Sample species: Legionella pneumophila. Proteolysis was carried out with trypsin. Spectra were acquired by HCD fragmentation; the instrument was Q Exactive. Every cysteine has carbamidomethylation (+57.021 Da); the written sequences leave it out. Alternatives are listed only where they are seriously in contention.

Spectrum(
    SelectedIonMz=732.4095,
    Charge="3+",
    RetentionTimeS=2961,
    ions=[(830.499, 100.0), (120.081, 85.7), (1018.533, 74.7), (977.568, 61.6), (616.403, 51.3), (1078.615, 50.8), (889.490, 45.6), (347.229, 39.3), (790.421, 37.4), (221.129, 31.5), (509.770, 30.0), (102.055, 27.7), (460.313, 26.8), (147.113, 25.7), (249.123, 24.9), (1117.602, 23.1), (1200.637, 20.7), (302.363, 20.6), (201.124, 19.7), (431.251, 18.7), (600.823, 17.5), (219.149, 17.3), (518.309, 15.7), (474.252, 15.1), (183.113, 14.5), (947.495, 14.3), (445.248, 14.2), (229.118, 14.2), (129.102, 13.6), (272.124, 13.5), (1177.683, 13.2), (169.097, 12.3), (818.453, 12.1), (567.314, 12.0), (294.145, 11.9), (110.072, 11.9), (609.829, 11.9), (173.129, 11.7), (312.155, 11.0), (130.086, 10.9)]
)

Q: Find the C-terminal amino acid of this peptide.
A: Lysine, i.e. K.

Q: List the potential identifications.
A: APVIHSANVEVTFVDGVITVK - 99%

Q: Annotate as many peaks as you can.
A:
mz,ion
830.499,y8
120.081,F immonium
1018.533,b10
977.568,y9
616.403,y6
1078.615,y10
889.490,b9
347.229,y3
790.421,b8
221.129,int. TF-CO
509.770,b10^2+
102.055,E immonium
460.313,y4
147.113,y1
249.123,int. TF
1117.602,b11
1200.637,b12-H2O
201.124,int. VT
600.823,b12-H2O^2+
518.309,b5
183.113,int. VT-H2O
445.248,b9^2+
229.118,int. VE
129.102,y1-H2O
272.124,int. VDG
1177.683,y11
169.097,b2
110.072,H immonium
609.829,b12^2+
173.129,int. VT-CO
130.086,y1-NH3

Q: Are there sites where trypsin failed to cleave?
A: The peptide contains none.

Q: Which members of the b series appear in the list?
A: b2, b5, b8, b9, b10, b11 and b12.

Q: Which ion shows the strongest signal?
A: At m/z 830.499: y8, corresponding to the last 8 residues (VDGVITVK), charge 1+.